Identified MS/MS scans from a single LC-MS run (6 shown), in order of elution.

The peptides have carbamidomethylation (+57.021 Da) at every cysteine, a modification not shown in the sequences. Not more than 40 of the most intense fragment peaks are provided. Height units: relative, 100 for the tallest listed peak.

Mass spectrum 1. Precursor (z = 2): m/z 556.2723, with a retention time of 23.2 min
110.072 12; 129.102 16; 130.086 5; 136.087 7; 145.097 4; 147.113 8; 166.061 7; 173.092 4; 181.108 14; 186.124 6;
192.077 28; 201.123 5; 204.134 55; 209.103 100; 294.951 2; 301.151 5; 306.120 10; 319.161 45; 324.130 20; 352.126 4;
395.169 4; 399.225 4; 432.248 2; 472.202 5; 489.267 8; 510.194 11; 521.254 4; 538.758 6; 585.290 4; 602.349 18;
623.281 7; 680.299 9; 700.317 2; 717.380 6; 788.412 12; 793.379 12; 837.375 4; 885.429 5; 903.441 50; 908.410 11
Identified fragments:
147.113: y1 +K
204.134: y2 +G
319.161: y3 +N(+0.98)
432.248: y4 +I
489.267: y5 +G
602.349: y6 +L
717.380: y7 +D
788.412: y8 +A
903.441: y9 +D
209.103: b2 +AH
324.130: b3 +D
395.169: b4 +A
510.194: b5 +D
623.281: b6 +L
680.299: b7 +G
793.379: b8 +I
908.410: b9 +N(+0.98)
129.102: y1-H2O
130.086: y1-NH3
186.124: y2-H2O
301.151: y3-H2O
885.429: y9-H2O
306.120: b3-H2O
181.108: a2
399.225: int(DLGI)
110.072: immonium H
Hits: {"AHDADLGIN(+0.98)GK": "99%"}
From protein: Protocadherin-12 (PCDH12, Q9NPG4); Residues: 484-494; Protein's organism: Homo sapiens

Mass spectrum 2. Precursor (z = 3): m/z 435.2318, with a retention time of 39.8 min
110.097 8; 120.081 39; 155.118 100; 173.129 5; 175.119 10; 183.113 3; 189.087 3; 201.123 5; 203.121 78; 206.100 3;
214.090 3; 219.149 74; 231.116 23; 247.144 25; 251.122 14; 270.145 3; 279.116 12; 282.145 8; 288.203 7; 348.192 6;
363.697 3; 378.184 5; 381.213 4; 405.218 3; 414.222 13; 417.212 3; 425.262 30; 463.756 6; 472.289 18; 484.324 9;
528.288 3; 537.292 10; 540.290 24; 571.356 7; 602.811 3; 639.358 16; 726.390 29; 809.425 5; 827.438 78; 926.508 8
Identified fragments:
175.119: y1 +R
288.203: y2 +L
425.262: y3 +H
540.290: y4 +D
639.358: y5 +V
726.390: y6 +S
363.697: y6²⁺
827.438: y7 +T
414.222: y7²⁺
926.508: y8 +V
463.756: y8²⁺
537.292: y9²⁺ +F
602.811: y10²⁺ +M
231.116: b2 +VM
378.184: b3 +F
809.425: y7-H2O
405.218: y7-H2O²⁺
528.288: y9-H2O²⁺
203.121: a2
173.129: int(VT-CO)
183.113: int(VT-H2O)
189.087: int(TS)
201.123: int(VT)
219.149: int(FV-CO)
247.144: int(FV)
251.122: int(MF-CO)
279.116: int(MF)
348.192: int(FVT)
120.081: immonium F
Hits: {"VMFVTSVDHLR": "99%"}
From protein: Protocadherin-12 (PCDH12, Q9NPG4); Residues: 693-703; Protein's organism: Homo sapiens

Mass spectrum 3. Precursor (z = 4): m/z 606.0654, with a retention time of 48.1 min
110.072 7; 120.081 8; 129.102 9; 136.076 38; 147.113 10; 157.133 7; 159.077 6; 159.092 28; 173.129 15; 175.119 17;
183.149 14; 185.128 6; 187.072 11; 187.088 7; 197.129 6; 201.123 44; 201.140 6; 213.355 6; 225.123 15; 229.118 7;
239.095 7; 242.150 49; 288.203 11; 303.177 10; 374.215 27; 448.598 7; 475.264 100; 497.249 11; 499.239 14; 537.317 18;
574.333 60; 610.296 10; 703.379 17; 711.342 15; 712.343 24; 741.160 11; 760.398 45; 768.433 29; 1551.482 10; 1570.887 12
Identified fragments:
175.119: y1 +R
303.177: y2 +Q
374.215: y3 +A
475.264: y4 +T
574.333: y5 +V
703.379: y6 +E
760.398: y7 +G
242.150: b2 +IQ
225.123: b2-NH3
157.133: int(AI-CO)
159.077: int(TG)
173.129: int(VT-CO)
185.128: int(AI)
187.072: int(GE)
197.129: int(PV)
201.123: int(VT)
229.118: int(ID)
110.072: immonium H
Hits: {"IQDSPVAHLVAIDSNTGEVTAQR": "90%"}
From protein: Protocadherin-12 (PCDH12, Q9NPG4); Residues: 499-521; Protein's organism: Homo sapiens

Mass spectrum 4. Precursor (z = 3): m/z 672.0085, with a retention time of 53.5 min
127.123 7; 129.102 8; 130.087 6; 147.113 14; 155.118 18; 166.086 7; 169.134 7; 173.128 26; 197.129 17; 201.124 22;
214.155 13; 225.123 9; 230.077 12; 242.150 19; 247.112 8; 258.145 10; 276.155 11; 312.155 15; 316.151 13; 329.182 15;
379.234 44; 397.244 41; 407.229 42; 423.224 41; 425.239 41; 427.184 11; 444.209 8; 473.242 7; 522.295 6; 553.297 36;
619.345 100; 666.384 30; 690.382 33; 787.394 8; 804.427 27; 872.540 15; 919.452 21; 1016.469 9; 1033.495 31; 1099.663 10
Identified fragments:
147.113: y1 +K
276.155: y2 +E
423.224: y3 +F
522.295: y4 +V
619.345: y5 +P
690.382: y6 +A
804.427: y7 +N
919.452: y8 +D
1033.495: y9 +N
225.123: b2 +(-17.03)-QL
312.155: b3 +S
425.239: b4 +I
553.297: b5 +Q
666.384: b6 +I
129.102: y1-H2O
130.087: y1-NH3
258.145: y2-H2O
787.394: y7-NH3
1016.469: y9-NH3
407.229: b4-H2O
197.129: a2
397.244: a4
173.128: int(LS-CO)
201.124: int(LS)
214.155: int(IQ-CO)
230.077: int(ND)
242.150: int(IQ)
316.151: int(ISD)
329.182: int(SIQ)
444.209: int(QISD)
473.242: int(PVFE)
Hits: {"(-17.03)-QLSIQISDINDNAPVFEK": "99%"}
From protein: Protocadherin-12 (PCDH12, Q9NPG4); Residues: 445-462; Protein's organism: Homo sapiens

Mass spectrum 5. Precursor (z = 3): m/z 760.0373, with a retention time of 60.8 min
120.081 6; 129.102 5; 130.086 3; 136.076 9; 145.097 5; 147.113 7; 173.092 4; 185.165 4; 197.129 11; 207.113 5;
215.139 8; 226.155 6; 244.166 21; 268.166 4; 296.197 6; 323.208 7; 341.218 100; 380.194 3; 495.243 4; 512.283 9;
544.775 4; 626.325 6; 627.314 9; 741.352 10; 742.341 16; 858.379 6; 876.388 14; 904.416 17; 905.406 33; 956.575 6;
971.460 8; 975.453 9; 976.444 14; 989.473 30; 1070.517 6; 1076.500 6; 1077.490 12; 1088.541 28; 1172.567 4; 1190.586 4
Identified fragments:
147.113: y1 +K
244.166: y2 +P
341.218: y3 +P
512.283: y5 +GN
627.314: y6 +N(+0.98)
742.341: y7 +D
905.406: y8 +Y
976.444: y9 +A
1077.490: y10 +T
1190.586: y11 +L
380.194: b3 +EIH
876.388: b7
989.473: b8 +L
495.243: b8²⁺
1088.541: b9 +V
544.775: b9²⁺
129.102: y1-H2O
130.086: y1-NH3
226.155: y2-H2O
323.208: y3-H2O
1172.567: y11-H2O
858.379: b7-H2O
971.460: b8-H2O
1070.517: b9-H2O
215.139: a2
145.097: int(TA-CO)
173.092: int(TA)
120.081: immonium F
136.076: immonium Y
Hits: {"EIHSFFDLVLTAYDN(+0.98)GNPPK": "98%"}
From protein: Protocadherin-12 (PCDH12, Q9NPG4); Residues: 205-224; Protein's organism: Homo sapiens

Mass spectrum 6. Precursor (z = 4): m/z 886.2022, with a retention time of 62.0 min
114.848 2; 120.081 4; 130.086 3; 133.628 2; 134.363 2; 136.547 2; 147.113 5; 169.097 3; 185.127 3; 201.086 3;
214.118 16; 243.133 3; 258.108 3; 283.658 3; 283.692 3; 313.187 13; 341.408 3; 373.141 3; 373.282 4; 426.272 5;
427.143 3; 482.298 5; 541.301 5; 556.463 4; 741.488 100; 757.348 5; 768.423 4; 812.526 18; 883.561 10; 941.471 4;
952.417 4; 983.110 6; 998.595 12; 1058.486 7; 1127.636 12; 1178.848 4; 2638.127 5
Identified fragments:
147.113: y1 +K
373.282: y3 +LI
741.488: y7
812.526: y8 +A
883.561: y9 +A
998.595: y10 +D
1127.636: y11 +E
214.118: b2 +VN
313.187: b3 +V
426.272: b4 +L
541.301: b5 +D
1058.486: b10
130.086: y1-NH3
169.097: int(PA)
185.127: int(LA)
201.086: int(AE)
243.133: int(LE)
258.108: int(QE)
482.298: int(PGTLL)
120.081: immonium F
Hits: {"VNVLDSNDNSPAFAESSLALEIQEDAAPGTLLIK": "90%"}
From protein: Protocadherin-12 (PCDH12, Q9NPG4); Residues: 232-265; Protein's organism: Homo sapiens

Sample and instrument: Source species: Homo sapiens. Cleaved with trypsin. Ion dissociation was performed by HCD.